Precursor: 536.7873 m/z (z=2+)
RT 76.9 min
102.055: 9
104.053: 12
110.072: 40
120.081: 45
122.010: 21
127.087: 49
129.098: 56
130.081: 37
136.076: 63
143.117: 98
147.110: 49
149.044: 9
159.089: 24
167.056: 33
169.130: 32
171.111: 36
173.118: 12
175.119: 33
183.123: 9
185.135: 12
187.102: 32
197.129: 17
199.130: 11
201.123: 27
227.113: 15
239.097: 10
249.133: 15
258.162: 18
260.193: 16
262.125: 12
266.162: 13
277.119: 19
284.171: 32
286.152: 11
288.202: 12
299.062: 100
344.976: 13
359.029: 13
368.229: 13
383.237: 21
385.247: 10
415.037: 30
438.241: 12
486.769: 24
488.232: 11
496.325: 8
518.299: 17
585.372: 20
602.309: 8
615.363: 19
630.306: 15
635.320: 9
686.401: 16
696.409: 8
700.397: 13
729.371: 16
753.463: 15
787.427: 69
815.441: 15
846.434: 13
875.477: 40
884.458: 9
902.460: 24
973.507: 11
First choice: GLC(mmts)GTVLVHK
Probability correct: 98%
Calculated mass: 1071.5569 Da | Precursor mass error: +2.9 ppm | Protein match: Triokinase/FMN cyclase (TKFC, A0A8V0ZBY4) | Location: 154-163 | Protein's organism: Gallus gallus | Observed mass: 1071.560 Da | Order not fixed by the main ion series: G1-L2, G4-V6, H9-K10
Marked peaks:
284.171,y2
383.237,y3
496.325,y4
753.463,y7
902.460,y8
171.111,b2
266.162,y2-H2O
368.229,y7-H2O^2+
143.117,a2
110.072,imm H

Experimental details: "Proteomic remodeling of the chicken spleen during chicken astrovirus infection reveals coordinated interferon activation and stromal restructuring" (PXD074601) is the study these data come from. Source species: Gallus gallus. Experimental condition: strain: specific-pathogen-free White Leghorn; material: spleen; time: 4 days post-infection. Protein cleavage by trypsin. The measurements were made on Q Exactive.